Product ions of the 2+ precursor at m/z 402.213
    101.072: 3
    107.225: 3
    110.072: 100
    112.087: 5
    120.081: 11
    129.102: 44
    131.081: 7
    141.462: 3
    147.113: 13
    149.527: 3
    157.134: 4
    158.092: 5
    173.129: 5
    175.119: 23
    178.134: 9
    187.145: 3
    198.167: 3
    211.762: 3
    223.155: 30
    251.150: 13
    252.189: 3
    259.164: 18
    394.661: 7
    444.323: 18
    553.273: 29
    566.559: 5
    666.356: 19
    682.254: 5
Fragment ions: 110.072 -> H immonium | 112.087 -> R-NH3 immonium | 120.081 -> F immonium | 158.092 -> y1-NH3 | 175.119 -> y1 | 223.155 -> a2 | 251.150 -> b2 | 553.273 -> y5 | 666.356 -> y6
Candidate: HLFGSSR
Estimated confidence: probable, 90%
Lower-ranked matches: none
Mods: none | Monoisotopic mass: 802.4086 Da | From protein: Polyphenol oxidase family protein (FUT82_12865, A0A0B7GXG0) | Residues whose order the peaks leave open: F3-S6

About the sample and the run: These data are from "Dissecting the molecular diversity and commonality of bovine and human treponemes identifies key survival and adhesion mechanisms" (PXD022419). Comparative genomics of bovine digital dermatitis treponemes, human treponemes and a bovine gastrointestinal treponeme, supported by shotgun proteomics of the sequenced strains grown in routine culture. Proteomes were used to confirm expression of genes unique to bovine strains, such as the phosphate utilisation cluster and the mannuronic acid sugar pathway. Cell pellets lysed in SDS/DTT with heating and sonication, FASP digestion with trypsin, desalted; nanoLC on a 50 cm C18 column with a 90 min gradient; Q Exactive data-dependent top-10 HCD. Conditions of this sample: material: cell pellet. Peptides were generated by digestion with trypsin. Source instrument: Q Exactive.